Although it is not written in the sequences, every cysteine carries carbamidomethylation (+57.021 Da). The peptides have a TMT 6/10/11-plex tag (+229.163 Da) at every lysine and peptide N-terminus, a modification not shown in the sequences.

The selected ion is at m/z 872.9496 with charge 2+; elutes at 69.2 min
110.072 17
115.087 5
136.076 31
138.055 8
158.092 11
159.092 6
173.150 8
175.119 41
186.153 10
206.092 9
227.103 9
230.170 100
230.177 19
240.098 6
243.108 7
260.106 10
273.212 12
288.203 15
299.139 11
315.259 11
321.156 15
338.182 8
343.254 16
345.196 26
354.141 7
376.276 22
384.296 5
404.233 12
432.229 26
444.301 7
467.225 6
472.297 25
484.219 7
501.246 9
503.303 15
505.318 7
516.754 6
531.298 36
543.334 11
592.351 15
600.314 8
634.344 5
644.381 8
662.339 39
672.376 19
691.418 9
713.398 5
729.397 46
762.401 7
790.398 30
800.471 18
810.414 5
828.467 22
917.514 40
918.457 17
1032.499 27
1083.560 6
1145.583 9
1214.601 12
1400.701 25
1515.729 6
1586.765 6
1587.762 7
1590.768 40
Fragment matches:
- 136.08: Imm-Y
- 158.09: y1-NH3
- 175.12: y1
- 230.17: cleaved tag
- 243.11: int(QN)
- 260.11: int(MQ)
- 321.16: y2-NH3
- 338.18: y2
- 345.20: b1
- 404.23: a2
- 432.23: b2
- 484.22: y3-NH3
- 501.25: y3
- 503.30: a3
- 531.30: b3
- 600.31: y4
- 634.34: a4
- 662.34: b4
- 713.40: y5
- 762.40: a5
- 790.40: b5
- 810.41: y6-NH3
- 918.46: b6
- 1032.50: b7
- 1083.56: y8
- 1145.58: b8
- 1214.60: y9
- 1400.70: y11
Peptide call: DSVMQQNLVYYR, 0.99
Chemical formula: C74[13C]4H122N19[15N]O23S | Mass error: +1.7 ppm | Matched intensity: 53% | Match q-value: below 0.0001 | Protein's organism: Homo sapiens | Observed mass: 1743.885 Da | Order taken from the database: none
Likely co-fragmented peptide: LEAEGVPEVSEK/2 at m/z 872.99, with y1 376.28, b2 472.30, y2 505.32, b3 543.33, y3 592.35, b4 672.38, y4 691.42, b5 729.40, b6 828.47, y6 917.51

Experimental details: Source organism: Homo sapiens. Recorded for this sample: run type: fraction series; material: cells; fraction: 3. Proteins were subjected to digestion with trypsin. Instrument and fragmentation method: Q Exactive HF, HCD.